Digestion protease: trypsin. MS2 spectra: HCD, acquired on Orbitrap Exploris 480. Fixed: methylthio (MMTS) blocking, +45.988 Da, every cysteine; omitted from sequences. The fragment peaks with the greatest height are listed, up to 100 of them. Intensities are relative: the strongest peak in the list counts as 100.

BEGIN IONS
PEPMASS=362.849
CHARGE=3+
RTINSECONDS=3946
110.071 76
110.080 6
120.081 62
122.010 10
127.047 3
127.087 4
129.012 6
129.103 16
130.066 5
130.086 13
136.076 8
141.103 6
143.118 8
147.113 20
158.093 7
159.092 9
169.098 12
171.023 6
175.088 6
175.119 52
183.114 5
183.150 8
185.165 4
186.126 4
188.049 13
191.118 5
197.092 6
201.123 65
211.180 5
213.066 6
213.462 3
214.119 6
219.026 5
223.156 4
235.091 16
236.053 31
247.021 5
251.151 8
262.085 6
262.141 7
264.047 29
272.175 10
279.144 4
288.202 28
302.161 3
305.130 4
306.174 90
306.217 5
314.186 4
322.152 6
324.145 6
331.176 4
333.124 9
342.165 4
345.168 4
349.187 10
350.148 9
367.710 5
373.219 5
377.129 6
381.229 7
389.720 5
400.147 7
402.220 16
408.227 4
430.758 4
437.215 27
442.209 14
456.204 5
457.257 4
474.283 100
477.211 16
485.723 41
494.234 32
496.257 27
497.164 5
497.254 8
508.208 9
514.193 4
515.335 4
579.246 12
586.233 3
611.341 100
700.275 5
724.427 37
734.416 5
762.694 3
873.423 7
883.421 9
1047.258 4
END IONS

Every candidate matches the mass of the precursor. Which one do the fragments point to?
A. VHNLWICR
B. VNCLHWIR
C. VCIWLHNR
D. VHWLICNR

B: VNCLHWIR. Totals of matched b and y ions: 2 for A, 10 for B, 2 for C and 2 for D.

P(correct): 99%
Matched peaks:
| m/z | ion |
|---|---|
| 175.119 | y1 +R |
| 288.202 | y2 +I |
| 474.283 | y3 +W |
| 611.341 | y4 +H |
| 306.174 | y4²⁺ |
| 724.427 | y5 +L |
| 873.423 | y6 +C |
| 437.215 | y6²⁺ |
| 494.234 | y7²⁺ +N |
| 214.119 | b2 +VN |
| 158.093 | y1-NH3 |
| 457.257 | y3-NH3 |
| 485.723 | y7-NH3²⁺ |
| 197.092 | b2-NH3 |
| 186.126 | a2 |
| 223.156 | int. LH-CO |
| 236.053 | int. NC-CO |
| 251.151 | int. LH |
| 264.047 | int. NC |
| 324.145 | int. HW |
| 377.129 | int. NCL |
| 400.147 | int. CLH |
| 514.193 | int. NCLH |
| 110.071 | immonium H |
| 159.092 | immonium W |